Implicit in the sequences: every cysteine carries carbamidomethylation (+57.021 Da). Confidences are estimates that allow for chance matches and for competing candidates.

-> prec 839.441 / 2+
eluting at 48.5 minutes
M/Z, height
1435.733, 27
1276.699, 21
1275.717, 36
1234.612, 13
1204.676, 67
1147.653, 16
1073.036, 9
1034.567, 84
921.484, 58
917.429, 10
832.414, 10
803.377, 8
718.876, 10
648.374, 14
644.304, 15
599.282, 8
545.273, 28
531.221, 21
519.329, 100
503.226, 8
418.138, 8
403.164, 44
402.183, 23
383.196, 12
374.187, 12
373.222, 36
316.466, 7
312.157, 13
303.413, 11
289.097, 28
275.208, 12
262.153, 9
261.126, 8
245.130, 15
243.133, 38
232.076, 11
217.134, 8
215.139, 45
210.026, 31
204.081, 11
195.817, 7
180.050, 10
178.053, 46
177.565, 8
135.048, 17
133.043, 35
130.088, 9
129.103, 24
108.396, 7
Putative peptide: IECAGIICLEPFKK
Match confidence: 0.99
Mods: only the fixed ones | Molecular formula: C75H124N18O21S2 | Order not fixed by the main ion series: I1-E2, P11-F12
Peak assignments: 129.103: y1-H2O, 130.088: y1-NH3, 133.043: imm C(cam), 204.081: int(CA-CO), 215.139: a2, 217.134: int(PF-CO), 232.076: int(CA), 243.133: b2, 245.130: int(PF), 275.208: y2, 289.097: int(CAG), 373.222: int(PFK), 402.183: int(CAGI), 403.164: b3, 418.138: int(ECAG), 503.226: a5, 519.329: y4, 531.221: b5, 644.304: b6, 648.374: y5, 917.429: b8, 921.484: y7, 1034.567: y8, 1147.653: y9, 1204.676: y10, 1275.717: y11, 1435.733: y12

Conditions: The peptides result from digestion with trypsin. Fragmentation: HCD; instrument: Q Exactive.